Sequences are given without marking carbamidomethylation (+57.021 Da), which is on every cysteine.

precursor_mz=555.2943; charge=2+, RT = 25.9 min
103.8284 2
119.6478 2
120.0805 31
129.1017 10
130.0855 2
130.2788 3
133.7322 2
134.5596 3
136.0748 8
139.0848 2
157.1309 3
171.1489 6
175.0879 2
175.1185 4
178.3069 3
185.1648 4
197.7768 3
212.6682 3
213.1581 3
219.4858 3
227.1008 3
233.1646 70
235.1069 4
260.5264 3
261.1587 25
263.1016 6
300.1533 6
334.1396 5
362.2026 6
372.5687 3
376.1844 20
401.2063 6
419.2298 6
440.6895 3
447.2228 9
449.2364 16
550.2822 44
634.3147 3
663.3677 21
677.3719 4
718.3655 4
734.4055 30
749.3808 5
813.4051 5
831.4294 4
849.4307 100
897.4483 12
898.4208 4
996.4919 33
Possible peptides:
* LFDAITSTNK (high)
Modified residues: none; Monoisotopic mass: 1108.5764 Da; Mass error: -2.2 ppm; Matched intensity: 80%; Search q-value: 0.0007; Organism: Homo sapiens; Termini: one end was not made by the enzyme; Order not fixed by the main ion series: N9-K10
Ion assignments:
362.20	y3
449.24	y4
550.28	y5
663.37	y6
734.41	y7
996.49	y9
261.16	b2
376.18	b3
447.22	b4
849.43	b8
129.10	y1-H2O
130.09	y1-NH3
831.43	b8-H2O
233.16	a2
419.23	a4
235.11	internal-FD-CO
263.10	internal-FD
300.15	internal-DAI
334.14	internal-FDA
120.08	imm(F)

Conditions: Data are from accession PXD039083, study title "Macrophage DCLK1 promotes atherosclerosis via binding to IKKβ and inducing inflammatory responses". The sample was obtained from Homo sapiens. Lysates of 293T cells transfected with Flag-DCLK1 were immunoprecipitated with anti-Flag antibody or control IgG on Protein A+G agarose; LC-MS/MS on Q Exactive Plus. Recorded for this sample: strain: HEK293T; material: cell lysate immunoprecipitate; genotype: Flag-DCLK1 overexpression; extract: co-immunoprecipitation. Proteins were cut into peptides with trypsin. MS instrument: Q Exactive Plus | fragmentation: HCD.